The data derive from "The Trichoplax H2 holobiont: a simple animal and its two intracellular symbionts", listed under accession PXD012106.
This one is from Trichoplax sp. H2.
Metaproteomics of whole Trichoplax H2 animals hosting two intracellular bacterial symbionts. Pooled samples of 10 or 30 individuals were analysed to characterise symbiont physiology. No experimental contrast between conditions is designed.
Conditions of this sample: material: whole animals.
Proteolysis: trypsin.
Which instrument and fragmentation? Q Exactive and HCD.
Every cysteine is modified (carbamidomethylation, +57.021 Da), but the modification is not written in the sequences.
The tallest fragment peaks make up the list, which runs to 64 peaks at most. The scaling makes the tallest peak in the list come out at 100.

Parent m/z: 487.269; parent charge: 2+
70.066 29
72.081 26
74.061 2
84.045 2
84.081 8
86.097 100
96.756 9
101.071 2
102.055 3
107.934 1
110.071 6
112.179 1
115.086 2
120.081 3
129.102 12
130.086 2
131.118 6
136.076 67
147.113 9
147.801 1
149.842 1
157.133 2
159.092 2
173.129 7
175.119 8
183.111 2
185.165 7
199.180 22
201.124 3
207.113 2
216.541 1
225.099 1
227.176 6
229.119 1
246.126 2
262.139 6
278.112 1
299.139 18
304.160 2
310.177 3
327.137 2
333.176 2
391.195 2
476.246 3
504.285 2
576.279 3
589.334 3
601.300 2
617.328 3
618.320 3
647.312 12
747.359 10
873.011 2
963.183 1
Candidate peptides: {"ILENISER": 0.99}
Modifications: none; Elemental formula: C41H72N12O15; Backbone bonds with an ion: 6 of 7
Marked peaks: imm E-H2O at 84.05 | imm L/I at 86.10 | imm E at 102.06 | y1 at 175.12 | a2 at 199.18 | b2 at 227.18 | y2 at 304.16 | y3 at 391.20 | y4 at 504.29 | y5-NH3 at 601.30 | y5 at 618.32 | y6 at 747.36